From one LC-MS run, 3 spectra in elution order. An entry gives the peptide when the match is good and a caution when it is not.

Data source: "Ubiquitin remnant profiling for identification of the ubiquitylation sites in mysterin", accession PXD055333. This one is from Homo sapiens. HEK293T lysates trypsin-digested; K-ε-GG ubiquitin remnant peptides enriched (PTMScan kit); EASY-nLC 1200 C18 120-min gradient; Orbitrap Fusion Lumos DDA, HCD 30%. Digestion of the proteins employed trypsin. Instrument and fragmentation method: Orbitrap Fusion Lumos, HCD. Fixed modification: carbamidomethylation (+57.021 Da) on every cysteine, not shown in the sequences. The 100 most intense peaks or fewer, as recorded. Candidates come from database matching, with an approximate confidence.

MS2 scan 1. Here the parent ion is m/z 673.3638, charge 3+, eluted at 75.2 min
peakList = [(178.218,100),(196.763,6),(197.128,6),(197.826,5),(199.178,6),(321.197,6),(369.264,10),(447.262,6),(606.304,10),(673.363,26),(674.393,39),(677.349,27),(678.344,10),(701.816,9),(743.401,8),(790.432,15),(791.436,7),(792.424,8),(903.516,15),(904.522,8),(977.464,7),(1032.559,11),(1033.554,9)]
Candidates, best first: {"KDDALSLK[+114.0429]ELITEAQTK via the M+1 peak": "more likely than not, 80%", "K[+114.0429]DDALSLKELITEAQTK via the M+1 peak": "less likely, 10%"}
These differ only in where the modification sits.
Source protein: Nucleolar MIF4G domain-containing protein 1 (NOM1, Q5C9Z4); Precursor neutral mass: 2017.070 Da (M+1 peak)
Peak annotations for the first candidate:
* 447.26 = y_4+
* 677.35 = y_6+
* 743.40 = b_7+
* 790.43 = y_7+
* 791.44 = y_7+ iso1
* 903.52 = y_8+
* 904.52 = y_8+ iso1
* 1032.56 = y_9+
* 1033.55 = y_9+ iso1

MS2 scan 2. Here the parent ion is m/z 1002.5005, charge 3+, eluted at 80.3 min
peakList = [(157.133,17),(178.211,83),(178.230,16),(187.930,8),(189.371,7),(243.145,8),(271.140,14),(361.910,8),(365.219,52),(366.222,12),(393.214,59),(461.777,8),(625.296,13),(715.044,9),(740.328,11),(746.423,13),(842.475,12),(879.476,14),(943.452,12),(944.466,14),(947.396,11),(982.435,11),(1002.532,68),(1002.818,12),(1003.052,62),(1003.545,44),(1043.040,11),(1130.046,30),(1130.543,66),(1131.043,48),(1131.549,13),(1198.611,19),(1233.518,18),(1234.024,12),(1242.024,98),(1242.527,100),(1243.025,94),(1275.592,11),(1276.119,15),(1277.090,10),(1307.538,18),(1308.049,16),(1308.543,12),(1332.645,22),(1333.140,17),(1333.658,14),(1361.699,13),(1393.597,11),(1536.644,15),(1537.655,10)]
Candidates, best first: {"VK[+114.0429]IYQPEGEEGWLYGVVSHQDSITR via the M+1 peak": "about even, 60%"}
Precursor neutral mass: 3004.480 Da (M+1 peak)
Peak annotations:
* 746.42 = b_5+
* 943.45 = y_8+
* 1130.05 = y_20++
* 1130.54 = y_20++ iso1
* 1131.04 = y_20++ iso2
* 1131.55 = y_20++ iso3
* 1198.61 = y_11+
* 1275.59 = y_22++
* 1361.70 = y_12+

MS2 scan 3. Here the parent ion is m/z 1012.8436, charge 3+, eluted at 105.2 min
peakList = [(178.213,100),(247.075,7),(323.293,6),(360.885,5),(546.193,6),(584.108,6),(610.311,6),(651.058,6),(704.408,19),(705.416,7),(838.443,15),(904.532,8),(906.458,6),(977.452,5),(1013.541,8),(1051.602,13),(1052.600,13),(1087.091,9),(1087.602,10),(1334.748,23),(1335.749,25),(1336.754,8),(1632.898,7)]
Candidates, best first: {"MDMWSVNPSNK[+114.0429]PSLPSVFSLPVSVFR via the M+1 peak": "about even, 55%"}
Precursor neutral mass: 3035.509 Da (M+1 peak)
Peak annotations:
* 247.08 = b_2+
* 546.19 = b_4-H2O+
* 704.41 = y_6+
* 705.42 = y_6+ iso1
* 904.53 = y_8+
* 1051.60 = y_9+
* 1052.60 = y_9+ iso1
* 1334.75 = y_12+
* 1335.75 = y_12+ iso1
* 1336.75 = y_12+ iso2